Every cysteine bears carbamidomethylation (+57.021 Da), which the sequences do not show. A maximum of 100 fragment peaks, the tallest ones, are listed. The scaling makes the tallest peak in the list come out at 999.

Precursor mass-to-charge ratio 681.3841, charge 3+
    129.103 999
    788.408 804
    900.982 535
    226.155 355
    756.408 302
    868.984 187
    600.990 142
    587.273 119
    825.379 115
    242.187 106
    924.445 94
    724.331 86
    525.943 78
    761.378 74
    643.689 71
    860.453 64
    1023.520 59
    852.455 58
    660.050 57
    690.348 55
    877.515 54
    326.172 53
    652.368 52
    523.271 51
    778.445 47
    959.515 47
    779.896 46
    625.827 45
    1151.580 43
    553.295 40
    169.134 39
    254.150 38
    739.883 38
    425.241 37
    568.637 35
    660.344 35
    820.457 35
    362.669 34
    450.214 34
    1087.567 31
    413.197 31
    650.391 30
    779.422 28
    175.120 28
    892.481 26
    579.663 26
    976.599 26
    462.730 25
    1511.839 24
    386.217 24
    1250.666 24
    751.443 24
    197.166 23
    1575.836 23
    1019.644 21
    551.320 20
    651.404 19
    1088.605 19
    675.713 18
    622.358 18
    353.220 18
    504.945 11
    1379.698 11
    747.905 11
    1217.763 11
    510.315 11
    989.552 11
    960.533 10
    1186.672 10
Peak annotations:
788.408 y13^2+
900.982 y15^2+
226.155 internal KP
756.408 y13-64^2+
868.984 y15-64^2+
600.990 y15^3+
587.273 y4
825.379 y6
242.187 b2
924.445 y7
724.331 y5
761.378 y6-64
643.689 y16^3+
860.453 y7-64
1023.520 y8
852.455 y14^2+
660.050 precursor-64^3+
690.348 y11^2+
326.172 internal PVE
652.368 internal PVEVQV
523.271 y4-64
959.515 y8-64
779.896 y13-17^2+
625.827 y10^2+
1151.580 y9
739.883 y12^2+
425.241 internal PVEV
568.637 y14^3+
820.457 y14-64^2+
362.669 y5^2+
450.214 y3
413.197 y6^2+
650.391 internal PKPVEV
175.120 y1
462.730 y7^2+
386.217 y3-64
551.320 internal PKPVE
651.404 b12-17^2+
675.713 precursor-17^3+
1379.698 y11
1217.763 b11
510.315 b9^2+
Sequence: IKPKPVEVQVVTHHM(+15.99)QR (prob. 99%)
Modifications: oxidation on M15
Elemental formula: C90H152N28O24S
Calculated monoisotopic mass: 2041.1255 Da
Precursor mass error: +2.4 ppm
Backbone bonds with an ion: 15 of 16
Source protein: Actin-related protein 3B (ACTR3B, Q9P1U1)
Organism: Homo sapiens
Observed mass: 2041.130 Da
Order not shown by the fragments: M15-Q16

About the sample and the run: Species of origin: Homo sapiens. Peptides were generated by digestion with trypsin. Peptide fragmentation: HCD.